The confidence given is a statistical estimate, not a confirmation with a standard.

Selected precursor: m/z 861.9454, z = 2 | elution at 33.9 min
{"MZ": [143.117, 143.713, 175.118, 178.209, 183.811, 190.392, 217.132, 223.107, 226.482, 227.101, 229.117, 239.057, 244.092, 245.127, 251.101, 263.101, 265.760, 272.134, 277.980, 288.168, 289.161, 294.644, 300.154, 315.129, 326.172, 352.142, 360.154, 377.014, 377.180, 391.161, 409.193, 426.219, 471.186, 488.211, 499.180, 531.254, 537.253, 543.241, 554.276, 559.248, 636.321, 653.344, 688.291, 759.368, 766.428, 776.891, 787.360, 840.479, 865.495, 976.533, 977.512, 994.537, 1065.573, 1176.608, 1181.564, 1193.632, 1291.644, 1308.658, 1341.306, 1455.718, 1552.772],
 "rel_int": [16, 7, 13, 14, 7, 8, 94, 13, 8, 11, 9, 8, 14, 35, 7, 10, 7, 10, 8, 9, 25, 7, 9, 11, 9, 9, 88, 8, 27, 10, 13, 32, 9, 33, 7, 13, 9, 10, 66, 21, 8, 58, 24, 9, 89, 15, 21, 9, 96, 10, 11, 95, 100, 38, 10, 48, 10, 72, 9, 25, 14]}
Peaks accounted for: y1 = 175.118; y2 = 289.161; y3 = 426.219; y4 = 554.276; y5 = 653.344; y6 = 766.428; y7 = 865.495; y8 = 994.537; y9 = 1065.573; y10 = 1193.632; y11 = 1308.658; y12 = 1455.718; y13 = 1552.772; y13(2+) = 776.891; y2-NH3 = 272.134; y3-NH3 = 409.193; y4-NH3 = 537.253; y5-NH3 = 636.321; y8-H2O = 976.533; y8-NH3 = 977.512; y10-NH3 = 1176.608; a2 = 143.117; internal PF-CO = 217.132; internal EV = 229.117; internal DQ = 244.092; internal PF = 245.127; internal FD = 263.101; internal AEV = 300.154; internal DQA = 315.129; internal PFD = 360.154; internal FDQ = 391.161; internal PFDQ = 488.211; internal PFDQA = 559.248; internal PFDQAE = 688.291
Ranked matches: {"GIPFDQAEVLVQHNR": "high, 99%"}
Molecular formula: C76H119N23O23
Theoretical neutral mass: 1721.8849 Da
Share of listed intensity explained: 82%
Cleavages seen: 13 of 14
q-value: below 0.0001
Source protein: histidine kinase (Fjoh_3202, A5FEZ5)
Residues: 342-356
Organism: Flavobacterium johnsoniae
Precursor neutral mass: 1721.876 Da

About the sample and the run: The analysed material came from Flavobacterium johnsoniae UW101. Sample conditions: strain: UW101; material: soluble fraction; extract: SDS-PAGE gel bands, trypsin digest. Proteins were subjected to digestion with trypsin. What were the spectra measured on? Orbitrap Fusion Lumos.